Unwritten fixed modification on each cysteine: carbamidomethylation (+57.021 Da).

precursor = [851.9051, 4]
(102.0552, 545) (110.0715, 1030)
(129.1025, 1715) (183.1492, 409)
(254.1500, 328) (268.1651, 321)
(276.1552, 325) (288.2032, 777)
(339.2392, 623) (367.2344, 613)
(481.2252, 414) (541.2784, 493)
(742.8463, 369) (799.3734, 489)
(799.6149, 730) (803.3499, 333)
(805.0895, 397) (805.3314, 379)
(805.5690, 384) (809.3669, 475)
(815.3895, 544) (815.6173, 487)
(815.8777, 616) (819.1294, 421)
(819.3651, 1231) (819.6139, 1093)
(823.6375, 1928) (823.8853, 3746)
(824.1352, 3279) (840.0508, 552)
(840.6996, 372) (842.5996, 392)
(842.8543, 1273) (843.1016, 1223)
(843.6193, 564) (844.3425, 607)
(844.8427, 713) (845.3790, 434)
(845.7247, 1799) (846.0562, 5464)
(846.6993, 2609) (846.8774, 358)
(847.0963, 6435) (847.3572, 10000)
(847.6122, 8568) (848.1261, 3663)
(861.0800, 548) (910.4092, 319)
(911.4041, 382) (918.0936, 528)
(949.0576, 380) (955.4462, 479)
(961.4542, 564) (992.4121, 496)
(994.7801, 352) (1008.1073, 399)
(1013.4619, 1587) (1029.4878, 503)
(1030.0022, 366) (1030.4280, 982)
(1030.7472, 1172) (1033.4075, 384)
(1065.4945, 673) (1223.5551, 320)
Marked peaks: 102.0552 -> imm. E, 110.0715 -> imm. H, 129.1025 -> y1-H2O, 183.1492 -> a2, 268.1651 -> b3, 276.1552 -> y2, 339.2392 -> a4, 367.2344 -> b4, 481.2252 -> y8²⁺, 541.2784 -> y4, 742.8463 -> b15²⁺, 799.3734 -> y31⁴⁺, 815.3895 -> b25³⁺, 823.6375 -> y32⁴⁺, 823.8853 -> y32⁴⁺ M+1, 824.1352 -> y32⁴⁺ M+2, 861.0800 -> b26³⁺, 918.0936 -> y25³⁺, 955.4462 -> b29³⁺, 961.4542 -> y8, 1013.4619 -> y29³⁺, 1029.4878 -> y19²⁺, 1065.4945 -> y31³⁺
Interpretation: LPGVGGGN[Deamidated]N[Deamidated]NKEHAHTTTAPTTATNHPADQHEK (confidence 0.15); alternatively LPGVGGGNN[Deamidated]N[Deamidated]KEHAHTTTAPTTATNHPADQHEK (confidence 0.15); alternatively LPGVGGGN[Deamidated]NN[Deamidated]KEHAHTTTAPTTATNHPADQHEK (confidence 0.15)
Precursor neutral mass: 3403.591 Da

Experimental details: Metaproteomic survey of 17 fermented foods, each analysed in triplicate, to measure how much microbial protein contributes to the food proteome. This subset holds three tempeh runs. Experimental condition: material: tempeh; extract: SDS lysate, S-Trap tryptic peptides. Proteolytic enzyme: trypsin. The measurements used Orbitrap Exploris 480 as the mass spectrometer and HCD for fragmentation.